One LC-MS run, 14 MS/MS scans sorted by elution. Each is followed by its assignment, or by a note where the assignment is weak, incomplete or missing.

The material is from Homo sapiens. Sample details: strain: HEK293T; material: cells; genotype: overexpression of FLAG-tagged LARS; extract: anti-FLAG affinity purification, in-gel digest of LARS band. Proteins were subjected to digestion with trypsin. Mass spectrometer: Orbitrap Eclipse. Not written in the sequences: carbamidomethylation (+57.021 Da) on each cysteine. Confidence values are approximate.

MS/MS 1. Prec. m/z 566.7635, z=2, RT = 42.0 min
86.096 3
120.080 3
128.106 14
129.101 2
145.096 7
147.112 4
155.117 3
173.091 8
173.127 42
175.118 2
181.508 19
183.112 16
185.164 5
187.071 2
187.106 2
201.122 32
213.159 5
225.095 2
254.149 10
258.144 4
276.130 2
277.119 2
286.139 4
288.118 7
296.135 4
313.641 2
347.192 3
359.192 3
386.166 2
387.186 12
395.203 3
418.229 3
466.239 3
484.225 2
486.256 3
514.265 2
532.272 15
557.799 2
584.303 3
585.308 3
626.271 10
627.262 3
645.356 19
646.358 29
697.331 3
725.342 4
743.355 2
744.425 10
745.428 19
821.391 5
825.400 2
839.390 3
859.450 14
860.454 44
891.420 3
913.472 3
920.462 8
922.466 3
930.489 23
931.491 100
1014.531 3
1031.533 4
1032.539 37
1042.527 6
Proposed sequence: SHAVACVNQF - 85%
Modifications: only the fixed ones
Elemental formula: C48H73N15O15S
Theoretical neutral mass: 1131.5131 Da
Intensity explained: 7%
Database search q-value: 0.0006
Assignments: 225.10 b2 | 296.14 b3 | 395.20 b4 | 466.24 b5 | 626.27 b6 | 313.64 b6^2 | 725.34 b7 | 839.39 b8 | 484.23 b9^2 | 277.12 y2-NH3 | 891.42 y8-NH3 | 120.08 immonium F

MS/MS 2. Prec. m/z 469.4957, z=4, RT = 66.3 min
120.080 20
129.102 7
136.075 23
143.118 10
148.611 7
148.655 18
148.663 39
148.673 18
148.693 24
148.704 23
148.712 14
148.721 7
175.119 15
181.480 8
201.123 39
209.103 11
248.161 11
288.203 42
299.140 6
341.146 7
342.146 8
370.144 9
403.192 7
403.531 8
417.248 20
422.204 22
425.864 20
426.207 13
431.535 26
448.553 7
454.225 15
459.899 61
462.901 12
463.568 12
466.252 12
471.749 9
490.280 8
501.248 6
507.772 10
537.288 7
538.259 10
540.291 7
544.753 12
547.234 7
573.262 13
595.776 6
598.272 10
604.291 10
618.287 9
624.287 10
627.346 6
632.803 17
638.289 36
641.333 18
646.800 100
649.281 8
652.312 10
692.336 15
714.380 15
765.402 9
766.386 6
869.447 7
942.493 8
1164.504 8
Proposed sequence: DIAHTPGVAADLSHIETK - 90%
Modifications: none
Elemental formula: C81H131N23O28
Theoretical neutral mass: 1873.9534 Da
Intensity explained: 12%
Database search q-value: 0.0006
Assignments: 248.16 y2 | 627.35 y5 | 714.38 y6 | 942.49 y8 | 471.75 y8^2 | 538.26 b5 | 692.34 b7 | 129.10 y1-H2O | 201.12 a2

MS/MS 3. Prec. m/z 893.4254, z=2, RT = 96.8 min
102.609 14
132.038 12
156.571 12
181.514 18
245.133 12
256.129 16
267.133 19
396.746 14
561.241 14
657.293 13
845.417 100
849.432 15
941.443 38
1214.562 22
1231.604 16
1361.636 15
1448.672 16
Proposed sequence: KPGAGDTAFPGTGGFSATF - 90%
Modifications: none
Elemental formula: C81H116N20O26
Theoretical neutral mass: 1784.8370 Da
Intensity explained: 62%
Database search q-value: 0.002
Assignments: 267.13 y2 | 941.44 y10 | 845.42 b9 | 1214.56 b14 | 1361.64 b15 | 1448.67 b16 | 256.13 int. PGT

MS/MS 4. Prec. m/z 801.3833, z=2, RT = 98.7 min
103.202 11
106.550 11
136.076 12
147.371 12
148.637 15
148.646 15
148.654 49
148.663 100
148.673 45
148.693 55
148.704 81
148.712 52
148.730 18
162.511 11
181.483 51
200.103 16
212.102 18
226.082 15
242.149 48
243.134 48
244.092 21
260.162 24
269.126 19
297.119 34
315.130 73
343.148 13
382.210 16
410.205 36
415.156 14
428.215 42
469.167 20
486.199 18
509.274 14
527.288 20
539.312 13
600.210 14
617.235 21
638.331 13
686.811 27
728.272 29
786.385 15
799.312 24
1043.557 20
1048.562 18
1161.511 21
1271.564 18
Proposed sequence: ENALVQMADGNQAQL - 99%
Modifications: none
Elemental formula: C65H108N20O25S
Theoretical neutral mass: 1600.7515 Da
Intensity explained: 33%
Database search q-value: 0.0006
Assignments: 260.16 y2 | 244.09 b2 | 315.13 b3 | 428.22 b4 | 527.29 b5 | 786.39 b7 | 1271.56 b12 | 242.15 y2-H2O | 243.13 y2-NH3 | 226.08 b2-H2O | 297.12 b3-H2O | 410.21 b4-H2O | 509.27 b5-H2O | 415.16 int. DGNQ

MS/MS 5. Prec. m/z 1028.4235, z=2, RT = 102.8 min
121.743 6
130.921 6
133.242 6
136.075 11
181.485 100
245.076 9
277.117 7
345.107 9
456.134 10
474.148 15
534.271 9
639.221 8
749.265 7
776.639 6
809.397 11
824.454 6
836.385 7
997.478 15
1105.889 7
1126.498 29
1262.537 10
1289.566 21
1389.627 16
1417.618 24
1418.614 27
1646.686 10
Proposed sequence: YRVDFQGMEYQGGDDEF - 90%
Modifications: none
Elemental formula: C90H122N22O32S
Theoretical neutral mass: 2054.8316 Da
Intensity explained: 48%
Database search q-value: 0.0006
Assignments: 639.22 y6 | 534.27 b4 | 809.40 b6 | 1126.50 b9 | 1289.57 b10 | 1417.62 b11 | 1646.69 b14 | 277.12 y2-H2O | 749.27 y7-H2O | 1389.63 a11 | 345.11 int. GGDD | 136.08 immonium Y | 1418.61 b11 13C

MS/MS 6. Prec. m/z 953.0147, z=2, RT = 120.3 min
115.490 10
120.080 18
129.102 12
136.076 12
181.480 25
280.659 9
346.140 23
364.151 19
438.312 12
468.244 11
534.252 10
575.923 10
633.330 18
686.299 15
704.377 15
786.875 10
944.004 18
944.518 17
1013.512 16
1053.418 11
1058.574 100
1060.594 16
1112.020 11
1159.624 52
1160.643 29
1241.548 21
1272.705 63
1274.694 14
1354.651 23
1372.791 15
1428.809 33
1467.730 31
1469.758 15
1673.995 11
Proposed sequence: FTDLGVLTPSAVSDELIK - 90%
Modifications: none
Elemental formula: C86H141N19O29
Theoretical neutral mass: 1904.0143 Da
Intensity explained: 57%
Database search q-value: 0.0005
Assignments: 704.38 y6 | 1058.57 y10 | 1159.62 y11 | 1272.71 y12 | 1428.81 y14 | 364.15 b3 | 534.25 b5 | 633.33 b6 | 944.52 b9 | 129.10 y1-H2O | 346.14 b3-H2O | 1013.51 b10-H2O | 944.00 precursor-H2O^2 | 120.08 immonium F

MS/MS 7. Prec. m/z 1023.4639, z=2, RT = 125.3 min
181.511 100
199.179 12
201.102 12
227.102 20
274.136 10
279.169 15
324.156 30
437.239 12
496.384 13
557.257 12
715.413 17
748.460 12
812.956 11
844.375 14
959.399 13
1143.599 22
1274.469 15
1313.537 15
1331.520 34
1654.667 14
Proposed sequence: IGEEQSAEDAEDGPPELLF - 90%
Modifications: none
Elemental formula: C88H132N20O36
Theoretical neutral mass: 2044.9113 Da
Intensity explained: 44%
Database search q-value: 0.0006
Assignments: 279.17 y2 | 715.41 y6 | 557.26 b5 | 844.38 b8 | 959.40 b9 | 1331.52 b13 | 1654.67 b16 | 1313.54 b13-H2O | 324.16 int. PPE | 437.24 int. PPEL

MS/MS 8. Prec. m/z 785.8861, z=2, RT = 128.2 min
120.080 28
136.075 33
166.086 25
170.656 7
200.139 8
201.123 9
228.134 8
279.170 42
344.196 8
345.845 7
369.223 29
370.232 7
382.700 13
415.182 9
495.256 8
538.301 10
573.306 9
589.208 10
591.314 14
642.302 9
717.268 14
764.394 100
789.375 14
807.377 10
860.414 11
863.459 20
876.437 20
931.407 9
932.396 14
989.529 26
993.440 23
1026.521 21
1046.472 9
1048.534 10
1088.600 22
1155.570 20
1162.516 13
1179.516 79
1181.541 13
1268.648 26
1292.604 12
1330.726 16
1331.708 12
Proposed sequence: FTLTQSEADADILF - 90%
Modifications: none
Elemental formula: C71H107N15O25
Theoretical neutral mass: 1569.7563 Da
Intensity explained: 49%
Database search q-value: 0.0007
Assignments: 166.09 y1 | 279.17 y2 | 764.39 y7 | 591.31 b5 | 807.38 b7 | 993.44 b9 | 1179.52 b11 | 1292.60 b12 | 344.20 b3-H2O | 573.31 b5-H2O | 789.38 b7-H2O | 860.41 b8-H2O | 1046.47 b10-H2O | 415.18 int. DADI | 120.08 immonium F

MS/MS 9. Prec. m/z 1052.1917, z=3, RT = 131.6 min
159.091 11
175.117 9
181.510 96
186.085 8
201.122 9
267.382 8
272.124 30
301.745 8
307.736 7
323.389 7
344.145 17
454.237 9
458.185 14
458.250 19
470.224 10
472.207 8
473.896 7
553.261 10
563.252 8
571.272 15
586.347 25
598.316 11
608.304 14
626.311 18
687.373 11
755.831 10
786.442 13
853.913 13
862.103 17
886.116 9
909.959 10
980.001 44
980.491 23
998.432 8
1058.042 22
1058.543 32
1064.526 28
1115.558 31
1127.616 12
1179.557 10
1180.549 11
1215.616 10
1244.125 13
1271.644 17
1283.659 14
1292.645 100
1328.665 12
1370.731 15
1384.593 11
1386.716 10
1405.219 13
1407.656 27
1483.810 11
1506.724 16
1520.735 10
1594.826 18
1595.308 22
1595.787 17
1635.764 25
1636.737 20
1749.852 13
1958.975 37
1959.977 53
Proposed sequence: GVDLDAPGSIN[+0.9840]GVPLLEVDLDSFEDKPWR - 95%
Modifications: deamidation on N11
Elemental formula: C141H216N34O48
Theoretical neutral mass: 3153.5506 Da
Intensity explained: 44%
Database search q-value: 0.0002
Assignments: 175.12 y1 | 458.25 y3 | 586.35 y4 | 1064.53 y8 | 1179.56 y9 | 1407.66 y11 | 1506.72 y12 | 1635.76 y13 | 1958.98 y16 | 980.00 y16^2 | 1058.04 y18^2 | 1115.56 y19^2 | 1215.62 y21^2 | 1244.13 y22^2 | 272.12 b3 | 571.27 b6 | 1283.66 y23-H2O^2 | 553.26 b6-H2O | 201.12 int. SI | 344.15 int. DLD | 470.22 int. EDKP | 159.09 immonium W | 1058.54 y18^2 13C | 1959.98 y16 13C

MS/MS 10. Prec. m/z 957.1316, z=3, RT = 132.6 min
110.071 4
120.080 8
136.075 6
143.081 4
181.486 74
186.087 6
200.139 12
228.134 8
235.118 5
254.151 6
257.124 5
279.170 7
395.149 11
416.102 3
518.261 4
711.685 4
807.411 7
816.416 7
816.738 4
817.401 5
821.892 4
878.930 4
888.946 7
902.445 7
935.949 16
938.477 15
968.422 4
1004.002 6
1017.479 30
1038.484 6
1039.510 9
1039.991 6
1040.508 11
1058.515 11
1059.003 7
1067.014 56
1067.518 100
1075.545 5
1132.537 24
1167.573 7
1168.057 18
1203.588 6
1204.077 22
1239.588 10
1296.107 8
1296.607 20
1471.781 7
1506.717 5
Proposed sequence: CPHPLTFDVNNPLHLDYVMAAANLF - 90%
Modifications: only the fixed ones
Elemental formula: C131H193N33O36S2
Theoretical neutral mass: 2868.3727 Da
Intensity explained: 60%
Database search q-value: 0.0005
Assignments: 279.17 y2 | 395.15 b3 | 968.42 b8 | 821.89 b14^2 | 935.95 b16^2 | 1017.48 b17^2 | 1067.01 b18^2 | 1132.54 b19^2 | 1168.06 b20^2 | 1296.11 b23^2 | 518.26 y5-NH3 | 1058.52 b18-NH3^2 | 143.08 int. AA | 186.09 int. AN | 200.14 int. NL-CO | 228.13 int. NL | 235.12 int. PH | 257.12 int. AAN | 110.07 immonium H | 120.08 immonium F | 136.08 immonium Y | 1067.52 b18^2 13C | 1296.61 b23^2 13C

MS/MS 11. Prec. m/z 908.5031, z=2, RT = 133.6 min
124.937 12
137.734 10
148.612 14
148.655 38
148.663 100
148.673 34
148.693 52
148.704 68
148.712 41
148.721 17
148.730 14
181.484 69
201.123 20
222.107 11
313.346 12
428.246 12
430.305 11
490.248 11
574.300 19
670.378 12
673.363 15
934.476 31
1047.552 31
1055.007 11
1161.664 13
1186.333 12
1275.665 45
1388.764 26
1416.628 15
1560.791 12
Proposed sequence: GVVTAIDLLNFVAAQER - 90%
Modifications: none
Elemental formula: C81H134N22O25
Theoretical neutral mass: 1814.9890 Da
Intensity explained: 23%
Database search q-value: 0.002
Assignments: 574.30 y5 | 673.36 y6 | 934.48 y8 | 1047.55 y9 | 1275.67 y11 | 1388.76 y12 | 428.25 b5

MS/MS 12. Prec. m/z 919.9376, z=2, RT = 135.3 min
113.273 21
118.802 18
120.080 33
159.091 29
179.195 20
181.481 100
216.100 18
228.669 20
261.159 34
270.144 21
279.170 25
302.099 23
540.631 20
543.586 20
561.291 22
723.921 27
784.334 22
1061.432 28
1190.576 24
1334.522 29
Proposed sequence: MQDDNQVMVSEGIIFL - 60%
Assignments: 279.17 y2 | 1061.43 b9 | 1334.52 b12 | 261.16 y2-H2O | 120.08 immonium F

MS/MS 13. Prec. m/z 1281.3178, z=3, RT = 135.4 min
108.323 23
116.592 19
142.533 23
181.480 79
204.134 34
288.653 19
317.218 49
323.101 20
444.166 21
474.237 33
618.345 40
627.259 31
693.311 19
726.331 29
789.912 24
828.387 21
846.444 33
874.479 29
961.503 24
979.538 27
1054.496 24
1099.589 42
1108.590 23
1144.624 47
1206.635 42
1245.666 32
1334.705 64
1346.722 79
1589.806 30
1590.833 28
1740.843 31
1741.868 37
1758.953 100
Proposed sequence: MIQTPDADLDVTNIIQADEPTTLTTNALDLN[+0.9840]SVLGK - 85%
Modifications: deamidation on N31
Elemental formula: C164H273N41O62S
Theoretical neutral mass: 3840.9190 Da
Intensity explained: 38%
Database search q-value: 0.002
Assignments: 204.13 y2 | 317.22 y3 | 618.35 y6 | 1144.62 y11 | 1245.67 y12 | 1346.72 y13 | 1758.95 y17 | 474.24 b4 | 627.26 int. PDADLD

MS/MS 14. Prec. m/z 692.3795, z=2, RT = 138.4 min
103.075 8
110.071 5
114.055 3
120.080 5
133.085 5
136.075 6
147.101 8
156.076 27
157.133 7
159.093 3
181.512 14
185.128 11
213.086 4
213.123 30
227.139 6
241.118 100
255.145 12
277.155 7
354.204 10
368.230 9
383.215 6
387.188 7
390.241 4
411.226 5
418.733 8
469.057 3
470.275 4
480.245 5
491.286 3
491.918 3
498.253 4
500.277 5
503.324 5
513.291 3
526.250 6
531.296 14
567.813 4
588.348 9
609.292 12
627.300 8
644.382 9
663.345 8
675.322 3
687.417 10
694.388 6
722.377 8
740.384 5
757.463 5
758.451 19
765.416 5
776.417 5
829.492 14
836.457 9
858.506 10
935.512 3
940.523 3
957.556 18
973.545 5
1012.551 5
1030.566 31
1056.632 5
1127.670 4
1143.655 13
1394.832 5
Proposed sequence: [+26.0157]-VDIGDTIIYLVH - 85%
Modifications: an acetaldehyde adduct on the N-terminus
Theoretical neutral mass: 1382.7446 Da
Intensity explained: 60%
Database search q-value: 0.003
Assignments: 156.08 y1 | 255.15 y2 | 368.23 y3 | 531.30 y4 | 644.38 y5 | 757.46 y6 | 858.51 y7 | 973.55 y8 | 1030.57 y9 | 1143.66 y10 | 241.12 b2 | 354.20 b3 | 411.23 b4 | 526.25 b5 | 627.30 b6 | 740.38 b7 | 1012.55 y9-H2O | 609.29 b6-H2O | 722.38 b7-H2O | 213.12 a2 | 277.16 int. IY | 387.19 int. IGDT | 390.24 int. IIY | 491.29 int. TIIY | 503.32 int. IIYL | 110.07 immonium H | 136.08 immonium Y